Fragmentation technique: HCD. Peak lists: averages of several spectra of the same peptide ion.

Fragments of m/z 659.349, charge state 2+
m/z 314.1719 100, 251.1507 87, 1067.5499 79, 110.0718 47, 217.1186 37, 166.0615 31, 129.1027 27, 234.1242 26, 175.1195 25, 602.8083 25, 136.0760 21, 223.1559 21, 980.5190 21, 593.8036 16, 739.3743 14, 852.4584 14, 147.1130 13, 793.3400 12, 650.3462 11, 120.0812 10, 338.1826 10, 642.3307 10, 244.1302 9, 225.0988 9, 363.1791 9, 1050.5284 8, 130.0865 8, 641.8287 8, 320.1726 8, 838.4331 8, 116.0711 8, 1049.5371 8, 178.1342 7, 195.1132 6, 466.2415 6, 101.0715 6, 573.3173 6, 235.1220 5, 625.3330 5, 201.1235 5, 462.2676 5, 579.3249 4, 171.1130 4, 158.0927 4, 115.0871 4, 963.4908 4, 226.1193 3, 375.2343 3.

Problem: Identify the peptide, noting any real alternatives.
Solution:
- LHSQLNYSSLR (confidence 0.99)

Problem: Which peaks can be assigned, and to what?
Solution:
mz,ion
101.07,Imm-Q
110.07,Imm-H
136.08,Imm-Y
158.09,y1-NH3
175.12,y1
201.12,SL internal
223.16,a2
225.10,HS internal
251.15,b2
320.17,b3-H2O
338.18,b3
375.23,y3
462.27,y4
466.24,b4
579.32,b5
593.80,y10-H2O²⁺
602.81,y10²⁺
625.33,y5
650.35,prec-H2O²⁺
739.37,y6
852.46,y7
963.49,y8-NH3
980.52,y8
1049.54,y9-H2O
1050.53,y9-NH3
1067.55,y9